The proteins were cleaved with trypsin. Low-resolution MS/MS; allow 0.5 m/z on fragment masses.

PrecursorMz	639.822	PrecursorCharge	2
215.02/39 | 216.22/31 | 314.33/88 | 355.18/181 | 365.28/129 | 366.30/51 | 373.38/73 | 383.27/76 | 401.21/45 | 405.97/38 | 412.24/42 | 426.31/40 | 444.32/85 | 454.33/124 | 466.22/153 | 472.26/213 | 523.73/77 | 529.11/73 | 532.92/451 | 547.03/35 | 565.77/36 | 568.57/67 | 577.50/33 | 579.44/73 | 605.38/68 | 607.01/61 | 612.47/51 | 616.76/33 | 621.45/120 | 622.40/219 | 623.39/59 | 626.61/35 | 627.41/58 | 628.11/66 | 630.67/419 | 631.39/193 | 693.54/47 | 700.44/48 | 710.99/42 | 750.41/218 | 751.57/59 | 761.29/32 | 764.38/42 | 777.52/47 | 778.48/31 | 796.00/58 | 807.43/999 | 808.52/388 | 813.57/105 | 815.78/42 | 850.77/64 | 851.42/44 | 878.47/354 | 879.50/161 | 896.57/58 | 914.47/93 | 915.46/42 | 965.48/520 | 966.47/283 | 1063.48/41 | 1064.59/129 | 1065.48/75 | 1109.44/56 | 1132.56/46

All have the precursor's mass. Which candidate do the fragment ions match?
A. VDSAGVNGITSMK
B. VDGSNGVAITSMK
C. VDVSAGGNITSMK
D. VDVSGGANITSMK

VDVSAGGNITSMK (C).

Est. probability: 99%
Fragment annotation: 807.43: y8; 965.48: y10; 532.92: y11++; 630.67: precursor-H2O++; 808.52: y8 13C; 878.47: y9; 966.47: y10 13C; 750.41: y7; 472.26: b5; 879.50: y9 13C; 466.22: y4; 365.28: y3; 1064.59: y11; 454.33: b5-H2O; 813.57: b9; 914.47: b10; 314.33: b3; 444.32: a5; 383.27: b4-H2O; 1065.48: y11 13C; 579.44: y5; 751.57: y7 13C; 896.57: b10-H2O; 700.44: b8; 1132.56: b12; 401.21: b4; 915.46: b10 13C; 215.02: b2